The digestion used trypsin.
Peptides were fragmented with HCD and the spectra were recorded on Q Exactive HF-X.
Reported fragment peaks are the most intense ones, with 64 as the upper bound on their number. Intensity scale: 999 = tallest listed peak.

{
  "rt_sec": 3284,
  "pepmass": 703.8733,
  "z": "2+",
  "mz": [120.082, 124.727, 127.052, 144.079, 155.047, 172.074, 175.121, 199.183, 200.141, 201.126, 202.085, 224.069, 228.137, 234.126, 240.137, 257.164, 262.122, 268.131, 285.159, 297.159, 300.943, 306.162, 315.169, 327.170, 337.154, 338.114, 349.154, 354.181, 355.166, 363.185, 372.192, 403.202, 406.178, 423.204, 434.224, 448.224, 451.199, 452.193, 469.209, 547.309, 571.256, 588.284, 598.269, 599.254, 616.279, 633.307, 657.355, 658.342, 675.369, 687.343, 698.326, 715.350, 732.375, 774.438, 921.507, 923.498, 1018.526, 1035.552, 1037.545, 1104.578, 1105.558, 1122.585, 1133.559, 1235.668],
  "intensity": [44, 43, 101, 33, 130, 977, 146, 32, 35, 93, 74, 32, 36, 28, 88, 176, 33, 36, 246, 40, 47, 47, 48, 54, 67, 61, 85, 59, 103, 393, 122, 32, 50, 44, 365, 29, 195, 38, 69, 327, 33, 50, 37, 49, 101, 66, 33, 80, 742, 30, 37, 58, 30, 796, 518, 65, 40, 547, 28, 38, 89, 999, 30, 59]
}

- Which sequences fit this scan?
  GNISNFVQLAGMR
Probability: 0.99

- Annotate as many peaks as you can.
  1122.59 [y10]; 172.07 [b2]; 774.44 [y7]; 675.37 [y6]; 1035.55 [y9]; 921.51 [y8]; 363.19 [y3]; 434.22 [y4]; 547.31 [y5]; 285.16 [b3]; 257.16 [a3]; 175.12 [y1]; 155.05 [b2-NH3]; 372.19 [b4]; 355.17 [b4-NH3]; 616.28 [b6-NH3]; 201.13 [int(IS)]; 1105.56 [y10-NH3]; 349.15 [int(SNF)]; 658.34 [y6-NH3]; 202.09 [int(SN)]; 469.21 [b5-NH3]; 633.31 [b6]; 354.18 [b4-H2O]; 1235.67 [y11]; 715.35 [b7-NH3]; 315.17 [int(NIS)]; 306.16 [y2]; 120.08 [F immonium]; 297.16 [int(NIS-H2O)]; 1018.53 [y9-NH3]; 1104.58 [y10-H2O]; 268.13 [b3-NH3]; 228.14 [int(NI)]; 200.14 [int(NI-CO)]; 262.12 [int(NF)]; 144.08 [a2]; 732.38 [b7]; 448.22 [int(SNFV)]; 234.13 [int(NF-CO)]